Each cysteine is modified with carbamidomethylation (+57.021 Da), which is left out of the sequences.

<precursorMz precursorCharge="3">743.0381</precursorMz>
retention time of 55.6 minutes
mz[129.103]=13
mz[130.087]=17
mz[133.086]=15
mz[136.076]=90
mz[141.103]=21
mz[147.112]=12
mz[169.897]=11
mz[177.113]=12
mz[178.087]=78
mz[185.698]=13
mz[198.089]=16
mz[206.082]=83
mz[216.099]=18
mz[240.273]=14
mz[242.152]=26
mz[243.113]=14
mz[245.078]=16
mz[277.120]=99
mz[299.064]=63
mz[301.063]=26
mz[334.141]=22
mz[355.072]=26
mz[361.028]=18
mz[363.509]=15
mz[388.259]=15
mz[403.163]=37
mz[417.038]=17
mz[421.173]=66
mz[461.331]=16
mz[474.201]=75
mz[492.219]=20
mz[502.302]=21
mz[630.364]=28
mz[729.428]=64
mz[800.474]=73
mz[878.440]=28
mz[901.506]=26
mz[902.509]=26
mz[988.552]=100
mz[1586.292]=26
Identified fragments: y1-H2O at 129.103, y1-NH3 at 130.087, immonium Y at 136.076, y1 at 147.112, a1 at 178.087, internal AGS-H2O at 198.089, b1 at 206.082, internal AGS at 216.099, internal LQ at 242.152, internal ED at 245.078, b2 at 277.120, b3 at 334.141, y3 at 388.259, b4-H2O at 403.163, b4 at 421.173, b5-H2O at 474.201, b5 at 492.219, y4 at 502.302, y5 at 630.364, y6 at 729.428, y7 at 800.474, y8 at 901.506, y8 iso1 at 902.509, y9 at 988.552
Potential peptides:
#1 [Acetyl]-YAGSALQYEDVSTAVQNLQK, probability 99%
Modified residues: acetylation on the N-terminus | Chemical formula: C97H151N25O35 | Calculated mass: 2226.0804 Da | Precursor error: +5.4 ppm | Protein's organism: Homo sapiens | Order taken from the database: L6-V11, L18-Q19

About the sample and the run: In terms of species, the sample is from Homo sapiens. Protein digestion was performed with trypsin. Spectra were acquired by HCD fragmentation.